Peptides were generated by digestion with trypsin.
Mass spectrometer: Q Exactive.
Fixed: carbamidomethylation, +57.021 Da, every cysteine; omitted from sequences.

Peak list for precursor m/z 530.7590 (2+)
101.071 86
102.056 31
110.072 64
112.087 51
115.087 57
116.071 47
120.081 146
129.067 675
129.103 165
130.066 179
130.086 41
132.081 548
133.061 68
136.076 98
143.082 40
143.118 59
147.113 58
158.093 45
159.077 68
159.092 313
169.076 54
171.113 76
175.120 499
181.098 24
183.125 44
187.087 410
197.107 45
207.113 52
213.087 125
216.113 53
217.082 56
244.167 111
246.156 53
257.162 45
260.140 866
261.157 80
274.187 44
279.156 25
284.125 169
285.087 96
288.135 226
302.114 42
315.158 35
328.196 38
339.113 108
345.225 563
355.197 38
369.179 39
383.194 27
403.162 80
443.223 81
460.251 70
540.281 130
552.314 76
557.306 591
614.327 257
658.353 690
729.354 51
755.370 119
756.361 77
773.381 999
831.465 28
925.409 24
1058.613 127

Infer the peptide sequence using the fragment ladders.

Converting the precursor at m/z 530.7590 (2+) to neutral mass gives 1059.503 Da.

The y series goes from the C-terminus, and its starting value is water plus a proton (19.018):
y1 175.120: +156.102 = R
y2 274.187: +99.067 = V
y3 345.225: +71.038 = A
y4 460.251: +115.026 = D
y5 557.306: +97.055 = P
y6 658.353: +101.047 = T
y7 773.381: +115.028 = D
Going from the last y ion to the whole peptide (MH+): 287.13 = a gap that fits M + R, or T + W (order open)

The b series is read from the N-terminus and starts from a proton (1.007):
b2 288.135: +287.128 = a gap that fits M + R, or T + W (order open)
b3 403.162: +115.027 = D

From these steps alone: [287.128 Da]DTPDAVR.

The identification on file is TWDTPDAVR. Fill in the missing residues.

287.128: TW, 287.127 by calculation
Whole peptide: calculated 1059.499 Da, measured 1059.503.

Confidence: 0.99
Peak identities: 112.087 imm(R-NH3); 143.118 int AV-CO; 158.093 y1-NH3; 159.092 imm(W); 171.113 int AV; 175.120 y1; 213.087 int PD; 217.082 int DT; 257.162 y2-NH3; 260.140 a2; 274.187 y2; 279.156 y5++; 284.125 int PDA; 288.135 b2; 302.114 int WD; 328.196 y3-NH3; 345.225 y3; 383.194 int PDAV; 403.162 b3; 443.223 y4-NH3; 460.251 y4; 540.281 y5-NH3; 557.306 y5; 658.353 y6; 755.370 y7-H2O; 756.361 y7-NH3; 773.381 y7